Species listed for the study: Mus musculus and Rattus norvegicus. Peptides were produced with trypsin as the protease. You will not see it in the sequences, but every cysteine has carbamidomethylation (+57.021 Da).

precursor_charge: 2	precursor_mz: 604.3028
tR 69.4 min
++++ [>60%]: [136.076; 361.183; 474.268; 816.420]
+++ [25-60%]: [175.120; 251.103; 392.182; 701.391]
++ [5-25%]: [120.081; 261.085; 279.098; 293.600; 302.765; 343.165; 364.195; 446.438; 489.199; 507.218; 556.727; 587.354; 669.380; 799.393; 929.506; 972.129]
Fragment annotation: 136.08 = immonium Y, 175.12 = y1+, 251.10 = a2+, 261.09 = b2-H2O+, 279.10 = b2+, 361.18 = y3+, 392.18 = b3+, 474.27 = y4+, 489.20 = b4-H2O+, 587.35 = y5+, 701.39 = y6+, 799.39 = y7-NH3+, 816.42 = y7+, 929.51 = y8+
Top candidate: [Formyl]-SYLDNILGER
Conf.: 90%
Modified residues: formylation on the N-terminus
Elemental formula: C52H82N14O19
Calculated monoisotopic mass: 1206.5881 Da
Intensity explained: 82%
Backbone bonds with an ion: 7 of 9
Neutral mass: 1206.591 Da
Residues the ladder does not order: S1-Y2, G8-E9